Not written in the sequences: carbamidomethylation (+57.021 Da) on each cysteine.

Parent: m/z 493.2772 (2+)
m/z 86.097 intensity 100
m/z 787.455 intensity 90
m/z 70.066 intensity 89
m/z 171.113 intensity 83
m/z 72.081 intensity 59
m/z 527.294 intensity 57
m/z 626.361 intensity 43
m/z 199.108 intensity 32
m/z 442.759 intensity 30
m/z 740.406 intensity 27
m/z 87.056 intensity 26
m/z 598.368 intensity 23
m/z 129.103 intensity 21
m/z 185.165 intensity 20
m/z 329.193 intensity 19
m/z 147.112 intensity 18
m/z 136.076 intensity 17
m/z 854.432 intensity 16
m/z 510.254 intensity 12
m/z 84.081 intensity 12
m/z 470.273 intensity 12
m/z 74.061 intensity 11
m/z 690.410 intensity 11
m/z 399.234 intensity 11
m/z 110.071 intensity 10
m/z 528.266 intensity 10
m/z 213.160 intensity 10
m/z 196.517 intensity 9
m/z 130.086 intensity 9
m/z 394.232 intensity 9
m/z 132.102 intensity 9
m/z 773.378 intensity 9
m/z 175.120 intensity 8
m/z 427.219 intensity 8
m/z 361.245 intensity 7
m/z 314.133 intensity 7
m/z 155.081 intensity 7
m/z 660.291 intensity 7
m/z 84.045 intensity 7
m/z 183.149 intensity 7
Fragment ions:
* 70.07 = immonium P
* 74.06 = a1
* 84.05 = immonium E-H2O
* 84.08 = immonium K-NH3
* 86.10 = immonium L/I
* 129.10 = y1-H2O
* 130.09 = y1-NH3
* 147.11 = y1
* 171.11 = a2
* 199.11 = b2
* 314.13 = int. PSE
* 361.25 = y3
* 394.23 = y7 2+
* 427.22 = int. PSEL
* 442.76 = y8 2+
* 528.27 = int. PSELT
* 690.41 = y6
* 787.46 = y7
Candidate: TPPSELTIK, strong, 90%
Monoisotopic mass: 984.5492 Da
Mass error: -9.4 ppm
Explained intensity: 57%
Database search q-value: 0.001
Species: Sordaria macrospora
Cleavage: one end was not made by the enzyme
Order not fixed by the main ion series: S4-L6, T7-I8

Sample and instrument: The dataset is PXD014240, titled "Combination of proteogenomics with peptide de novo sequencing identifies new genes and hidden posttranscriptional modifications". The sample was sourced from Sordaria macrospora. Sample conditions: strain: R19027 (wild type); genotype: wild type; genome: PRJNA391581; material: mycelium; time: 7 days; medium: BMM liquid medium; method: trypsin digestion, pH 8. Proteolytic enzyme: trypsin.